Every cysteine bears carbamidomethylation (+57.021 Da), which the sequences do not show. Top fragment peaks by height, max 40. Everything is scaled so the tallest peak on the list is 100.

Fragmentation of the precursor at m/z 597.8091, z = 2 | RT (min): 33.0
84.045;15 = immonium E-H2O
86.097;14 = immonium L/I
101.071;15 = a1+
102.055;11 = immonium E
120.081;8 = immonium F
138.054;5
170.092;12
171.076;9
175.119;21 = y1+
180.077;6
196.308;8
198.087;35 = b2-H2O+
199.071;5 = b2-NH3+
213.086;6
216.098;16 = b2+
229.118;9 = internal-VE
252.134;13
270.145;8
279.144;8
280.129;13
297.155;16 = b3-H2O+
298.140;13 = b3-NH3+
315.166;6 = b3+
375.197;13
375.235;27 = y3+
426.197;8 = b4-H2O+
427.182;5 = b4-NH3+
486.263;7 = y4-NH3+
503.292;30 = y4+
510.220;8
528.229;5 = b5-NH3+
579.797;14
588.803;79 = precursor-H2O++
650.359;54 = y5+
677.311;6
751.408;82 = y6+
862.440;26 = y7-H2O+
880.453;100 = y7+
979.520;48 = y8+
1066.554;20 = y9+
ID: QSVETFQSLR
Confidence: 0.99
Modified residues: none
Monoisotopic mass: 1193.6041 Da
Matched intensity: 84%
Protein: Uncharacterized protein (SMACR_01306, A0A8S8ZXV2)
Location: 948-957
Organism: Sordaria macrospora
Residues whose order the peaks leave open: S8-L9

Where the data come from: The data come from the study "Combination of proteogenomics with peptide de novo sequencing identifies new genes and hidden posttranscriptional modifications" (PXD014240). Sample origin: Sordaria macrospora. Recorded for this sample: strain: R19027 (wild type); genotype: wild type; genome: PRJNA391581; material: mycelium; time: 7 days; medium: BMM liquid medium; method: trypsin digestion, pH 8. Enzymatic digestion was performed using trypsin.